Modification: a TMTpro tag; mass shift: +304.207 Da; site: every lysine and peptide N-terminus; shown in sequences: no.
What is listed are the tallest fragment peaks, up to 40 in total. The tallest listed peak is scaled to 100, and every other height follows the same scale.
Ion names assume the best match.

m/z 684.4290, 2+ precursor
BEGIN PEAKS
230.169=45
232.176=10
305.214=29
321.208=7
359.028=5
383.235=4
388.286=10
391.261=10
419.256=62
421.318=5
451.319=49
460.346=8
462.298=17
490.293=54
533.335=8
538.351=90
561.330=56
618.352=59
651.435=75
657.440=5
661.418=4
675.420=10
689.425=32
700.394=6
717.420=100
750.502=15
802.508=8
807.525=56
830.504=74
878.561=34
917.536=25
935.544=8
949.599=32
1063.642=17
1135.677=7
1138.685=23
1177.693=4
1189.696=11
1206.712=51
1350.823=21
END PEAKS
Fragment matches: 451.319 [y1] | 538.351 [y2] | 651.435 [y3] | 750.502 [y4] | 807.525 [y5] | 878.561 [y6] | 949.599 [y7] | 419.256 [b1] | 490.293 [b2] | 561.330 [b3] | 618.352 [b4] | 717.420 [b5] | 830.504 [b6] | 917.536 [b7] | 700.394 [b5-NH3] | 391.261 [a1] | 462.298 [a2] | 533.335 [a3] | 689.425 [a5] | 802.508 [a6] | 675.420 [parent-H2O++] | 305.214 [intact tag]
Rank 1: NAAGVISK
Confidence: very strong, 99%
Formula: C48[13C]14H108N12[15N]4O17
Mass error: +0.4 ppm
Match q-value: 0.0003
Organism: Mus musculus
Observed mass: 1366.843 Da

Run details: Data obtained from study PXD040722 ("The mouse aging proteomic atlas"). The origin of the sample is Mus musculus. Sample details: strain: C57BL/6J; genotype: wild type; mixed in run: ages 6, 15, 24 and 30 months. Digestion of the proteins employed trypsin. The spectra were recorded on Orbitrap Fusion Lumos.